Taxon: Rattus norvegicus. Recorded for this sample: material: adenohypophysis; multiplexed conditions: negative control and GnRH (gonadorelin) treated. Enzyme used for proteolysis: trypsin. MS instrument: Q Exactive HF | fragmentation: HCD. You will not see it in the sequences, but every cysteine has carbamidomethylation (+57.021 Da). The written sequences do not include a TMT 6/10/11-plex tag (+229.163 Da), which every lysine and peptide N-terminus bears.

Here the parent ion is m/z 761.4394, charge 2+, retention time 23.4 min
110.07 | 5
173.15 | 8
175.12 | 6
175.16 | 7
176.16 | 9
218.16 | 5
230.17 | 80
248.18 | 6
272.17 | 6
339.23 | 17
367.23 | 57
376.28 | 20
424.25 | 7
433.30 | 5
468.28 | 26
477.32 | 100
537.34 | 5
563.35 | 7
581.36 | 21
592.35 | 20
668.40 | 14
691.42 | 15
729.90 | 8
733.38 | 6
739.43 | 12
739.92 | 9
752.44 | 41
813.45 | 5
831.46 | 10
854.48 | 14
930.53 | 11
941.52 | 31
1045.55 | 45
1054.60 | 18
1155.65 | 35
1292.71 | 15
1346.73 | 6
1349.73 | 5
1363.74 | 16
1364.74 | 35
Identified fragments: 376.28 = y(1) +K, 477.32 = y(2) +T, 592.35 = y(3) +D, 691.42 = y(4) +V, 854.48 = y(5) +Y, 941.52 = y(6) +S, 1054.60 = y(7) +L, 1155.65 = y(8) +T, 367.23 = b(1) +H, 468.28 = b(2) +T, 581.36 = b(3) +L, 668.40 = b(4) +S, 831.46 = b(5) +Y, 930.53 = b(6) +V, 1045.55 = b(7) +D, 563.35 = b(3)-H2O, 813.45 = b(5)-H2O, 339.23 = a(1), 752.44 = prec-H2O²⁺, 110.07 = immonium H, 230.17 = tag ion
Suggested sequence: HTLSYVDTK
Estimated confidence: confident, 99%
Modifications: only the fixed ones; Explained intensity: 77%; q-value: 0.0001; Neutral mass: 1520.864 Da; Order taken from the database: none